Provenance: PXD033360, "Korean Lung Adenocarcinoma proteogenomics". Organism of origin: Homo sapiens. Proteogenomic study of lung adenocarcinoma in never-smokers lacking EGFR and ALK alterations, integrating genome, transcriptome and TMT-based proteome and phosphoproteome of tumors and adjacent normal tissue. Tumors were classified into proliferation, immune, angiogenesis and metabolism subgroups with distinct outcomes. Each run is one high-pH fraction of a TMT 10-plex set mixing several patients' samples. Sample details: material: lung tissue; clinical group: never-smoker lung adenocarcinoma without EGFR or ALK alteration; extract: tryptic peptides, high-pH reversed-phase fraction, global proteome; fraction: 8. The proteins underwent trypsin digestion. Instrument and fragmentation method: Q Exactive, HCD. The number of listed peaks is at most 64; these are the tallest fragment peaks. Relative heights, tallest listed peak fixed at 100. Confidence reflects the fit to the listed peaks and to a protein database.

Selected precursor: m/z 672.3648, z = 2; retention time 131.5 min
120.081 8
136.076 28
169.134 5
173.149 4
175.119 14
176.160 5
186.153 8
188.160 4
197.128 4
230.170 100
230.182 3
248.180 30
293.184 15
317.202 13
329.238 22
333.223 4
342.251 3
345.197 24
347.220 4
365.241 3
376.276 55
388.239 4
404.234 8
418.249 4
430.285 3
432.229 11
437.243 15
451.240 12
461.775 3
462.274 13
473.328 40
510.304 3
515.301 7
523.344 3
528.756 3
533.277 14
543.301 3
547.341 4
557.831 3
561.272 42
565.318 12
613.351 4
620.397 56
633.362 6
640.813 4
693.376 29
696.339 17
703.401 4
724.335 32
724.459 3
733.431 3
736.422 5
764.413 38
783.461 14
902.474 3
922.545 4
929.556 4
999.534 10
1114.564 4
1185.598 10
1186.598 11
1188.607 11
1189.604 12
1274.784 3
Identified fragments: y1 +K[TMT6plex] = 376.276; y2 +F = 523.344; y3 +P = 620.397; y4 +Y = 783.461; y6 +SE = 999.534; b1 +[TMT6plex]-D = 345.197; b2 +S = 432.229; b3 +E = 561.272; b4 +Y = 724.335; a1 = 317.202; a2 = 404.234; a3 = 533.277; a4 = 696.339; immonium F = 120.081; immonium Y = 136.076; cleaved tag = 230.170
Candidates:
#1 [TMT6plex]-DSEYPFK[TMT6plex] (confidence 99%)
Modified residues: a TMT 6/10/11-plex tag on the N-terminus and a TMT 6/10/11-plex tag on K7; Calculated monoisotopic mass: 1342.7175 Da; Matched intensity: 51%; Bond coverage: 6 of 6; Source protein: Cathepsin O (CTSO, P43234); Location: 192-198; Species: Homo sapiens; Order not shown by the fragments: none